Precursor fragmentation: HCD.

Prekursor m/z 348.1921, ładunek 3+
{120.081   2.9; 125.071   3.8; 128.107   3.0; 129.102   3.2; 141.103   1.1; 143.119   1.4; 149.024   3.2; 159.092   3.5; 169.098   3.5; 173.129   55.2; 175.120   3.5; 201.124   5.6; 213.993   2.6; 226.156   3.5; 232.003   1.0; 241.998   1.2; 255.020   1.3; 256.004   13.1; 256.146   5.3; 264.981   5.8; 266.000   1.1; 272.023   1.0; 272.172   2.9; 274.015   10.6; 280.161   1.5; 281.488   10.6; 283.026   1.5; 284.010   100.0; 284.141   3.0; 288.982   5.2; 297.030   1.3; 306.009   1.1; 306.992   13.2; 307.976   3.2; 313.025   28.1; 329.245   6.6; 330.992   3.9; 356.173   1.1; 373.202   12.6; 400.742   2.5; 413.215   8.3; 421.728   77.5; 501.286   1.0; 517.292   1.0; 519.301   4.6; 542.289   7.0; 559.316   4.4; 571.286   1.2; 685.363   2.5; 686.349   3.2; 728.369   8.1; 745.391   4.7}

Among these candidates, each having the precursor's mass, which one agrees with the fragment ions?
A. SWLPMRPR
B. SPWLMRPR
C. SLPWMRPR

C, sequence SLPWMRPR. Matched b and y fragment ions: 4 for A, 4 for B and 8 for C.

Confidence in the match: 98%
Explained peaks: imm W 159.092, a2 173.129, y1 175.120, b2 201.124, int. PW-CO 256.146, y2 272.172, y4 2+ 280.161, y6 3+ 281.488, int. PW 284.141, y5 2+ 373.202, y6-NH3 2+ 413.215, y6 2+ 421.728, y4-NH3 542.289, y4 559.316, int. PWMR 571.286, y5-NH3 728.369, y5 745.391